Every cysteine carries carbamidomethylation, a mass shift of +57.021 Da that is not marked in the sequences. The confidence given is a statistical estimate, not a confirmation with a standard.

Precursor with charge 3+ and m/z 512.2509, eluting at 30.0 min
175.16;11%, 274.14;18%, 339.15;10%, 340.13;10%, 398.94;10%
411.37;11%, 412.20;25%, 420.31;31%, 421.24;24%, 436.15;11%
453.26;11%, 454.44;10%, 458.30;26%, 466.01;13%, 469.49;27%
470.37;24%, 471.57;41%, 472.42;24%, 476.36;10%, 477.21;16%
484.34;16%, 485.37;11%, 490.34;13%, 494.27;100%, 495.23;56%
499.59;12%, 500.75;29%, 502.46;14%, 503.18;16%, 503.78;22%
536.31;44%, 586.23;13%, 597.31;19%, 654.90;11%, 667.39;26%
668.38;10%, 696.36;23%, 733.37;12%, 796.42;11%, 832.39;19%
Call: LLQEIVDQCM[+15.9949]NR (prob. 99%)
Chemical formula: C62H107N19O22S2; Theoretical neutral mass: 1533.7279 Da; Error: +1.9 ppm; Share of listed intensity explained: 15%; Protein match: Serine palmitoyltransferase 1 (SPTLC1, A0A0D9R4I0); Protein positions: 411-422; Precursor neutral mass: 1533.731 Da
Labelled peaks:
| m/z | ion |
|---|---|
| 175.16 | y1 |
| 436.15 | y3 |
| 420.31 | y6(2+) |
| 654.90 | y10(2+) |
| 484.34 | b4 |
| 597.31 | b5 |
| 696.36 | b6 |

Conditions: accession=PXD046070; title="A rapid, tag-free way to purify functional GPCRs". The sample comes from Chlorocebus aethiops. A tag-free affinity method uses the G-protein alpha C-terminal peptide coupled to a resin to purify active GPCRs such as rhodopsin and the beta2 adrenergic receptor. Purified beta2AR-1D4 fractions were run on a gel, and two gel bands (the receptor band and a 75 kDa band) were excised and identified by mass spectrometry. The sample: material: affinity-purified beta2 adrenergic receptor fractions, gel band; treatment: Galpha C-terminal peptide affinity purification. The protein sample was treated with trypsin for digestion. Peptides were fragmented with CID and the spectra were recorded on Orbitrap Fusion. Fragment m/z values are accurate only to about 0.5.